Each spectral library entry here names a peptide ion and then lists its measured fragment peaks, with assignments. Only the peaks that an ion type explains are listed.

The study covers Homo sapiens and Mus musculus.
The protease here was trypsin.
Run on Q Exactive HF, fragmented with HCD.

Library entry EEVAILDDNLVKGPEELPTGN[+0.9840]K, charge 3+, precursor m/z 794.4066
129.102 ... 557 <y1-18>
130.086 ... 251 <y1-17>
143.118 ... 404 <internal VA-28>
147.113 ... 417 <y1>
157.133 ... 159 <internal AI-28>
171.113 ... 362 <internal VA>
183.149 ... 339 <internal LP-28>
185.128 ... 62 <internal AI>
211.145 ... 64 <internal LP>
215.140 ... 69 <internal EL-28>
228.135 ... 79 <internal NL>
229.119 ... 66 <internal EV>
230.076 ... 61 <internal DN>
231.097 ... 394 <a2>
241.082 ... 423 <b2-18>
243.134 ... 90 <internal EL>
259.093 ... 845 <b2>
284.198 ... 76 <internal VAI>
319.159 ... 159 <y3>
327.205 ... 90 <internal NLV>
340.151 ... 963 <b3-18>
358.160 ... 117 <b3>
371.155 ... 153 <internal PTGN[+0.9840]>
411.188 ... 665 <b4-18>
429.199 ... 146 <b4>
458.187 ... 264 <internal LDDN>
517.263 ... 999 <y5>
630.344 ... 122 <y6>
748.908 ... 113 <y14^2>
863.936 ... 494 <y16^2>
920.474 ... 823 <y17^2>
977.018 ... 142 <y18^2>
985.483 ... 130 <y9>
1012.546 ... 99 <y19^2>
1042.508 ... 486 <y10>
1117.564 ... 126 <y21-18^2>
1170.591 ... 446 <y11>
Confidence: secure, 98%